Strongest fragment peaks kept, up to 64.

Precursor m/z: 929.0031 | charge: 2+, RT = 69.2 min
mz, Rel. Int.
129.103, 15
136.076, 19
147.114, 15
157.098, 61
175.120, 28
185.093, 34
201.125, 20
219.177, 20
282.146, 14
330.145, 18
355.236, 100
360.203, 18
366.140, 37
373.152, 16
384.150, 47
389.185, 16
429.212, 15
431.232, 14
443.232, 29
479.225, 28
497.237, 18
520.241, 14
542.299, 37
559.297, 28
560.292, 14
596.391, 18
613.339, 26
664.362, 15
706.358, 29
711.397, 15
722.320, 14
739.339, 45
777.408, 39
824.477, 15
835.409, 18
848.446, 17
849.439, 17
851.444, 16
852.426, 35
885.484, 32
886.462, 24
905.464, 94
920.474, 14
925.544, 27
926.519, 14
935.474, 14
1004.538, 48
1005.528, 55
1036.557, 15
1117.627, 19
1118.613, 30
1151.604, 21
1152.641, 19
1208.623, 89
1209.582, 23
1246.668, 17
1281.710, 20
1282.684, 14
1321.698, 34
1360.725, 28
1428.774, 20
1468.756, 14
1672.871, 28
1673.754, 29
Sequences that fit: not identified

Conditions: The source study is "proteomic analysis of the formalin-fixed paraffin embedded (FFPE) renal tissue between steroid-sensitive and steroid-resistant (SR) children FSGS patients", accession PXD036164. Biological source: Homo sapiens. Recorded for this sample: material: kidney biopsy, formalin-fixed paraffin-embedded; clinical group: focal segmental glomerulosclerosis (children). Proteolysis was carried out with trypsin. Setup: Q Exactive HF, HCD.